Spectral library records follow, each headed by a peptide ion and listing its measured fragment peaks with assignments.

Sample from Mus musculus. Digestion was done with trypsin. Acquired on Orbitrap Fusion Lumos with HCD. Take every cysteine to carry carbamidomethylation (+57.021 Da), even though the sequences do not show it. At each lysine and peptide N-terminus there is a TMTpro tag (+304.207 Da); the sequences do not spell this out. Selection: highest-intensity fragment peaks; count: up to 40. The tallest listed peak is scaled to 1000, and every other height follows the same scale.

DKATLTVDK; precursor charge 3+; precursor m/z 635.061
104.107:33
123.989:25
178.053:80
178.257:41
178.267:16
184.073:51
210.025:1000
212.021:338
230.170:55
305.214:34 [cleaved tag]
320.180:21
323.226:21
351.688:17
365.685:36
388.287:24
420.241:28 [b1]
442.273:35
450.237:18
451.320:93 [y1]
462.294:24 [b3^2]
463.748:14
512.817:22 [b4^2]
538.352:16
566.347:38 [y2]
569.360:27 [b5^2]
607.382:18
610.878:15 [b6-H2O^2]
619.886:20 [b6^2]
665.418:20 [y3]
726.932:26 [b8^2]
742.473:25 [y8^2]
766.466:37 [y4]
820.458:17
837.506:17
872.021:108
874.029:134
980.592:22 [y6]
1582.904:25
1588.917:16
1590.932:38
Assignment confidence: 99%

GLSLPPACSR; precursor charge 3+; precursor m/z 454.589
104.053:46
110.071:35
120.081:230
169.097:45 [internal PA]
169.133:141
175.119:77 [y1]
178.258:99
197.129:38
230.170:77
248.114:38
249.098:66
262.151:39 [y2]
266.124:42
295.639:239 [y5^2]
305.215:74 [cleaved tag]
329.128:46 [internal PAC]
344.166:243 [y6^2]
348.167:56
362.236:145 [b1]
365.193:78
405.155:41 [y3-NH3]
422.182:68 [y3]
436.336:182
447.325:80 [a2]
451.320:326
475.320:284 [b2]
493.219:194 [y4]
530.240:42
534.357:105 [a3]
544.342:453 [b3-H2O]
562.352:774 [b3]
573.244:79 [y5-NH3]
590.272:1000 [y5]
598.389:131
647.442:126 [a4]
657.426:75 [b4-H2O]
670.298:42 [y6-NH3]
675.436:171 [b4]
687.325:416 [y6]
712.432:89
Assignment confidence: 99%

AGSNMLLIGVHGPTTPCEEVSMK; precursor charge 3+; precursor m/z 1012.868
110.071:211 [immonium H]
111.340:43
140.741:44
143.264:41
145.519:43
163.401:53
178.258:1000
178.268:193
230.170:149
238.238:53
305.215:88 [cleaved tag]
348.258:72 [a1]
376.252:117 [b1]
433.275:77 [b2]
439.740:186
451.321:178 [y1]
496.281:75
550.397:57
582.359:58 [y2]
634.348:119 [b4]
669.394:196 [y3]
686.588:56
687.903:58
694.366:65
727.906:60 [b12^2]
765.387:337 [b5]
768.463:86 [y4]
846.971:79
850.320:65
878.475:340 [b6]
889.437:117
897.501:67 [y5]
991.557:293 [b7]
1104.644:160 [b8]
1116.892:58
1161.660:151 [b9]
1162.683:63
1260.736:118 [b10]
1283.627:224 [y8]
1582.757:63 [y11]
Assignment confidence: 99%

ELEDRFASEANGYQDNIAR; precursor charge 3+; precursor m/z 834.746
120.081:108 [immonium F]
175.119:320 [y1]
178.258:325
178.267:84
230.170:176
305.214:98 [cleaved tag]
434.258:148 [b1]
451.319:118
473.283:592 [y4]
474.259:84 [b5^2]
676.385:141 [b3]
691.350:82 [b9^2]
791.411:148 [b4]
803.004:135
812.400:126 [b12^2]
829.076:95 [p-NH3^3]
856.409:246 [y15^2]
856.913:384 [y15^2 13C]
894.431:83
913.925:103 [y16^2]
914.427:198 [y16^2 13C]
930.484:106 [b5-NH3]
936.455:150 [y8]
1015.473:80 [b15^2]
1015.977:227
1035.485:188
1050.496:83 [y9]
1072.996:133
1121.531:162 [y10]
1137.534:78
1164.537:169
1165.042:265
1172.043:121
1173.053:289
1173.552:1000
1187.546:125
1408.641:76 [y13]
1409.648:76 [y13 13C]
1556.716:73
1873.819:77
Assignment confidence: 99%